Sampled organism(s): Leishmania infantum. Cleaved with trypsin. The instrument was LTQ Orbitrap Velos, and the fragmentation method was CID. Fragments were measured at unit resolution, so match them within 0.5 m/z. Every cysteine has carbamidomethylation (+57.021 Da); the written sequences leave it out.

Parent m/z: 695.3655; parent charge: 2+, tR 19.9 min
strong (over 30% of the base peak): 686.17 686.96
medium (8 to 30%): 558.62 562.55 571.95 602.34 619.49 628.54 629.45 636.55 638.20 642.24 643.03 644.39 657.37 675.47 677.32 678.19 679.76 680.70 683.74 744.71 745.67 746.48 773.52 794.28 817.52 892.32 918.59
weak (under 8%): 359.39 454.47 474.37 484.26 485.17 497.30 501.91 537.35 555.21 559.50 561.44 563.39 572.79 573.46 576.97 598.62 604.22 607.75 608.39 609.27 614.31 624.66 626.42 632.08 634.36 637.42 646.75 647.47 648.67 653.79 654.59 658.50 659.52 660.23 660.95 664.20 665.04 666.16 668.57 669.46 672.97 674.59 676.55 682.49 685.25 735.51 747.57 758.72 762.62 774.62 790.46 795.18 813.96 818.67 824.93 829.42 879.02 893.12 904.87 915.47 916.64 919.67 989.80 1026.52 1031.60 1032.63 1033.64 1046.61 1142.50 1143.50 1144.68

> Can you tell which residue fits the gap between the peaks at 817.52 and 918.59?
The step is 101.07; threonine (T) has residue mass 101.05 and matches it.

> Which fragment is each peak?
474.37 = y(4) | 561.44 = y(5) +S | 675.47 = y(6) +N | 746.48 = y(7) +A | 817.52 = y(8) +A | 918.59 = y(9) +T | 602.34 = y(12)++ +TAL | 573.46 = b(6) | 644.39 = b(7) +A | 829.42 = b(9) +AN | 916.64 = b(10) +S | 1144.68 = b(12) +DL | 657.37 = y(6)-H2O | 626.42 = b(7)-H2O | 686.17 = prec-H2O++ | 676.55 = y(6) iso1 | 747.57 = y(7) iso1 | 818.67 = y(8) iso1 | 919.67 = y(9) iso1

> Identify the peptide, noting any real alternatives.
* SVTALTAANSDLAR (90%)